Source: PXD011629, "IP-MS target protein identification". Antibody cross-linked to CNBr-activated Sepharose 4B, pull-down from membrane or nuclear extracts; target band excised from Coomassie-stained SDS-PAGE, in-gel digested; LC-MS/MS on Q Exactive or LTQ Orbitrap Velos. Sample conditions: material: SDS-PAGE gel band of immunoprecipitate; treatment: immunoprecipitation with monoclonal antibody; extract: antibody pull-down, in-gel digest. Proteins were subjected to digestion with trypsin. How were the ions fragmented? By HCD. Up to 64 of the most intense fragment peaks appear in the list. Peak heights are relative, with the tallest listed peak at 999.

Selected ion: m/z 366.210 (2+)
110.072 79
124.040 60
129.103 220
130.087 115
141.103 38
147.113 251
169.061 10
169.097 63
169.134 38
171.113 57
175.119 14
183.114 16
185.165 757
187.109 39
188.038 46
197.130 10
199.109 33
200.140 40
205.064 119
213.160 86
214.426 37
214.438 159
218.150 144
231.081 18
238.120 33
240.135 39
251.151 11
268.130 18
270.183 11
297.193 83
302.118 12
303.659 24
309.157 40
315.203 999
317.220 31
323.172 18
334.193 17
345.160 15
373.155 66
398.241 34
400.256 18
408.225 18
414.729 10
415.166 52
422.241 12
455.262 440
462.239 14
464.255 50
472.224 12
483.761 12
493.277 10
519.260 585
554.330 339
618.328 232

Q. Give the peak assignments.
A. {"147.113": "y1", "218.150": "y2", "315.203": "y3", "462.239": "y4", "519.260": "y5", "618.328": "y6", "213.160": "b2", "270.183": "b3", "129.103": "y1-H2O", "130.087": "y1-NH3", "200.140": "y2-H2O", "297.193": "y3-H2O", "398.241": "y4-CH4SO", "455.262": "y5-CH4SO", "554.330": "y6-CH4SO", "185.165": "a2", "141.103": "int(PA-CO)", "169.097": "int(PA)", "205.064": "int(GM(+15.99))", "302.118": "int(GM(+15.99)P)", "373.155": "int(GM(+15.99)PA)"}

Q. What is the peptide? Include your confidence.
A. LVGM(+15.99)PAK
Estimated probability: 99%
Runners-up: none in contention

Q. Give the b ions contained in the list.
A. b2 and b3.

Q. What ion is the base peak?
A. m/z 315.203: y3, the last 3 residues (PAK), charge 1+.

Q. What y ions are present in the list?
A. y1, y2, y3, y4, y5 and y6.

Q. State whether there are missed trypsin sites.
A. There are none.